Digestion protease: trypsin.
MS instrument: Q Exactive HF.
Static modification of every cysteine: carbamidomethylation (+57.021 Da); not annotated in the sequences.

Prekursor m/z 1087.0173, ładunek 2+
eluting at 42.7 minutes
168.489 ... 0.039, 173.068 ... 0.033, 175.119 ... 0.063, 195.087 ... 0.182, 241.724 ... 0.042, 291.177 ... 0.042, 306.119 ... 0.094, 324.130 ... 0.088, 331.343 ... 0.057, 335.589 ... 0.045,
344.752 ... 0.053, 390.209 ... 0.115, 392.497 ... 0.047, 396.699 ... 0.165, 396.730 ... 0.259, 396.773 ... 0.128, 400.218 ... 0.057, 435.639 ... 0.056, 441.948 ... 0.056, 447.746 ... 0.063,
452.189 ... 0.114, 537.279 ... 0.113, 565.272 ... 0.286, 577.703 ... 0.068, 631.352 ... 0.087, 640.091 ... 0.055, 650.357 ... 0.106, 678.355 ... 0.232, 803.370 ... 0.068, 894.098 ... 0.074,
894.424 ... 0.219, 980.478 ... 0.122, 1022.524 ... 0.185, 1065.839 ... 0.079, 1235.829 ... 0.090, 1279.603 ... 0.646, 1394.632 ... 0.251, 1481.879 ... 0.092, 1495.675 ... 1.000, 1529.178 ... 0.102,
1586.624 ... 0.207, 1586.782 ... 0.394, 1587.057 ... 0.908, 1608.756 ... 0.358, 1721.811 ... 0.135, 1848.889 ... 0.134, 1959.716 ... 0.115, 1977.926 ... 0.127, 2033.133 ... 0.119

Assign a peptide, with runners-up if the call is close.
* HGEQLITDGNQGYEQISQR - 99%

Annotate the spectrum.
175.119: y(1) | 390.209: y(3) | 631.352: y(5) | 980.478: y(8) | 1279.603: y(11) | 1394.632: y(12) | 1495.675: y(13) | 1608.756: y(14) | 195.087: b(2) | 324.130: b(3) | 452.189: b(4) | 565.272: b(5) | 678.355: b(6) | 894.424: b(8) | 306.119: b(3)-H2O | 537.279: a(5) | 650.357: a(6)

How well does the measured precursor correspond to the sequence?
The theoretical value, m/z 1087.0171, yields a relative error of +0.2 ppm.

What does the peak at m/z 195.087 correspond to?
The ion observed at m/z 195.087 is b(2). It represents the first 2 residues (HG), charge 1+.